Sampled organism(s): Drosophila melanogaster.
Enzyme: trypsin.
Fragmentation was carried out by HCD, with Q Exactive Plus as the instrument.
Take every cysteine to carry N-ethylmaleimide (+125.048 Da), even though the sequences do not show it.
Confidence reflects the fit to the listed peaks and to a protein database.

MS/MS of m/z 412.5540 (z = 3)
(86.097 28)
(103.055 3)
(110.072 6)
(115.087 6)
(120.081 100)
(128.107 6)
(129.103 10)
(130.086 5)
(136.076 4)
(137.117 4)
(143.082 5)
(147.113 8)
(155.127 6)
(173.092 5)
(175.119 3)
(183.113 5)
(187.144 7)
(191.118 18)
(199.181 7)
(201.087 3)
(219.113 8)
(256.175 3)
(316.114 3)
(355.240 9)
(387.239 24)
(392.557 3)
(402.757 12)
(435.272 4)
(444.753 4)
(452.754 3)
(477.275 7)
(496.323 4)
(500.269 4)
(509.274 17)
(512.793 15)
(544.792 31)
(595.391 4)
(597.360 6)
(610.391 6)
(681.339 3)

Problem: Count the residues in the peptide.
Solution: Residues: 10.

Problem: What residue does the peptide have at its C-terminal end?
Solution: K (lysine).

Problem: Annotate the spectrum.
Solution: y1 (147.113) | y6^2 (387.239) | y7^2 (444.753) | y8^2 (509.274) | y9^2 (544.792) | b2 (219.113) | y1-18 (129.103) | y1-17 (130.086) | y6-64^2 (355.240) | y8-64^2 (477.275) | y8-18^2 (500.269) | y9-64^2 (512.793) | a2 (191.118) | int(AE-28) (173.092) | int(AE) (201.087) | int(AED) (316.114) | imm L/I (86.097) | imm F (120.081)

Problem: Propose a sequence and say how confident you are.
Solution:
1) FAEDLRPM[+15.9949]LK | almost certain

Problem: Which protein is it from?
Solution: LD05247p (Dmel\CG8839, Q7K2E1), residues 273 to 282.

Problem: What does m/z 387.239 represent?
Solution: Ion y6^2 is the peak at m/z 387.239: the last 6 residues (LRPMLK), charge 2+.

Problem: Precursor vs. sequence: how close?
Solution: Error in ppm: +1.8 (calculated m/z 412.5533).

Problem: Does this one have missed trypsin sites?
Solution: None were missed.